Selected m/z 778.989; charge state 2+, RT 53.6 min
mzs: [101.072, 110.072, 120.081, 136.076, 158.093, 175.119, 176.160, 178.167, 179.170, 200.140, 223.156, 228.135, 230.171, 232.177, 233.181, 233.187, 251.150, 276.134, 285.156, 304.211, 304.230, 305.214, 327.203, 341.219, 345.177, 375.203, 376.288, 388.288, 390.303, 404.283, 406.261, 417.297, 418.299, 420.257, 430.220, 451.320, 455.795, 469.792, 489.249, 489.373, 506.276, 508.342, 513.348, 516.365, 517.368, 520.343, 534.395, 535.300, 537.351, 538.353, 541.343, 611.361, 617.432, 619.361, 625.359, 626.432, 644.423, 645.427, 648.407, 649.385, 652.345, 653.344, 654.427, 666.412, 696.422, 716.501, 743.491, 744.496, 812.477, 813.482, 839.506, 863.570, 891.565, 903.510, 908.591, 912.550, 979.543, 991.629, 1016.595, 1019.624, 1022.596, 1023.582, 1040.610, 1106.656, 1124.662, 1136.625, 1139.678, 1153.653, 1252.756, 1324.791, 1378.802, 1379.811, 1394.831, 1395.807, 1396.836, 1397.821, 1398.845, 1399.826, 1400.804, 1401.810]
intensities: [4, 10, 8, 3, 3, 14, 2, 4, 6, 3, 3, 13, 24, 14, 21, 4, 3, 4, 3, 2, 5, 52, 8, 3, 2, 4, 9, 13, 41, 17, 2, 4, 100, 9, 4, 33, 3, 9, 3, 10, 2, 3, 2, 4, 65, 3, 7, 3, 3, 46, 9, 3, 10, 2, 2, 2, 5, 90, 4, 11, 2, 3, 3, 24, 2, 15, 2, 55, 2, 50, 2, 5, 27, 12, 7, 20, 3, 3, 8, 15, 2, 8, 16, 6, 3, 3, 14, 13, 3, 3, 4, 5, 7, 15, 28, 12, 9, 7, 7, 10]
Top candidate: [+304.2071]-LVQVFQSK[+304.2071]
How sure: almost certain
PTMs: a TMTpro tag on the N-terminus and a TMTpro tag on K8
Elemental formula: C60[13C]14H123N13[15N]4O18
Explained intensity: 65%
Bond coverage: 7 of 7
Source protein: Adenylate cyclase type 6 (Adcy6, Q01341)
Location: 120-127
Ion assignments: 101.07 = immonium Q, 120.08 = immonium F, 200.14 = internal VQ-28, 228.14 = internal VQ, 276.13 = internal FQ, 305.21 = whole tag, 327.20 = internal VQV, 375.20 = internal QVF, 390.30 = a1, 418.30 = b1, 451.32 = y1, 489.37 = a2, 517.37 = b2, 520.34 = y2-18, 538.35 = y2, 617.43 = a3, 645.43 = b3, 648.41 = y3-18, 649.39 = y3-17, 666.41 = y3, 716.50 = a4, 744.50 = b4, 813.48 = y4, 863.57 = a5, 891.57 = b5, 912.55 = y5, 991.63 = a6, 1019.62 = b6, 1022.60 = y6-18, 1023.58 = y6-17, 1040.61 = y6, 1106.66 = b7, 1139.68 = y7

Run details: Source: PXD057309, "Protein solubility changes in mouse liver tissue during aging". This sample is of Mus musculus origin. The sample: run type: fraction series; material: liver; fraction: 15. Protein digestion was performed with trypsin. Measured on Orbitrap Exploris 480 (HCD).